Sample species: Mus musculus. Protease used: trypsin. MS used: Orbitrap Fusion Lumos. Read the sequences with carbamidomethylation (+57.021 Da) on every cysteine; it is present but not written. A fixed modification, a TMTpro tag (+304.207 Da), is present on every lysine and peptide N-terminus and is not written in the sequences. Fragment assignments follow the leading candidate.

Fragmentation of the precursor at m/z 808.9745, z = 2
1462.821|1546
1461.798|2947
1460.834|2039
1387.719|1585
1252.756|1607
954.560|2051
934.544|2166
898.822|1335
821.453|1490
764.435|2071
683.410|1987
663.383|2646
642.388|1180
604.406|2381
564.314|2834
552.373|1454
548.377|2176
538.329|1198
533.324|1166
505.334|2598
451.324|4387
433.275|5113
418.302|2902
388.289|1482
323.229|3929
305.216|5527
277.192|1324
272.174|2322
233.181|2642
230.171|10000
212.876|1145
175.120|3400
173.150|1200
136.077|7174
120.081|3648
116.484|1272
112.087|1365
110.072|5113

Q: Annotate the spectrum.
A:
y1+: 451.32
y2+: 552.37
y3+: 683.41
y6+: 954.56
b1+: 433.28
b2+: 564.31
b3+: 663.38
b4+: 764.44
b5+: 821.45
b6+: 934.54
whole tag: 305.22

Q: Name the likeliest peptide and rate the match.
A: QMVTGLMTK
Match confidence: 99%

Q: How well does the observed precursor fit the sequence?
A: The m/z should be 808.9716 in theory, so the error is +3.6 ppm.

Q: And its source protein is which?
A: Mitoguardin 2 (Miga2, Q8BK03), residues 379 to 387 (not unique: other genes encoding it, 1).

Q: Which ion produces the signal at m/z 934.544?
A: At m/z 934.544 the ion is b6+, which denotes the first 6 residues (QMVTGL), charge 1+.